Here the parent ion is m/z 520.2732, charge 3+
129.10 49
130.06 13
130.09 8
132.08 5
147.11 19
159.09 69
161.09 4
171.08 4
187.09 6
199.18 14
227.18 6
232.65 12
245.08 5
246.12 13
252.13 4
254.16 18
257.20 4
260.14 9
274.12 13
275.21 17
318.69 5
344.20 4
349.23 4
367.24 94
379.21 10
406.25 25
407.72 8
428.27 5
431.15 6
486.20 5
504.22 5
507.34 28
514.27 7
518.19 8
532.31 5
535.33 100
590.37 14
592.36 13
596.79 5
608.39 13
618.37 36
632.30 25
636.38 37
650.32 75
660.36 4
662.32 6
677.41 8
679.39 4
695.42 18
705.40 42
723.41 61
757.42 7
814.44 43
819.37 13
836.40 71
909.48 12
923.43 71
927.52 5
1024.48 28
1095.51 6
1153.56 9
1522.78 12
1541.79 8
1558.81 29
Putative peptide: RPLPATSWEDMKK
ID confidence: near certain, 99%
Alternative assignments: n/a
Molecular formula: C69H111N19O20S
Theoretical neutral mass: 1557.7973 Da
Error: +0.3 ppm
Neutral mass: 1557.798 Da
Fragment annotation: y1 = 147.11; y2 = 275.21; y3 = 406.25; y5 = 650.32; y6 = 836.40; y7 = 923.43; y8 = 1024.48; y9 = 1095.51; y10++ = 596.79; b2 = 254.16; b3 = 367.24; b4++ = 232.65; b5 = 535.33; b6 = 636.38; b6++ = 318.69; b7 = 723.41; b8 = 909.48; b10 = 1153.56; y1-H2O = 129.10; y1-NH3 = 130.09; y2-H2O = 257.20; y4-H2O++ = 252.13; y5-H2O = 632.30; y6-NH3 = 819.37; b3-H2O = 349.23; b6-H2O = 618.37; b7-H2O = 705.40; a5 = 507.34; a6 = 608.39; a7 = 695.42; p-H2O+++ = 514.27; p = 1558.81; int ED = 245.08; int SW-CO = 246.12; int MK = 260.14; int SW = 274.12; int WED = 431.15; int SWED = 518.19; Imm-W = 159.09

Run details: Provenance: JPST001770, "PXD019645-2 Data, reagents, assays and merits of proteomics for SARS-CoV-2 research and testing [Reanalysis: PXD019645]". Enzyme: trypsin. Mass spectrometer used: Orbitrap Fusion Lumos.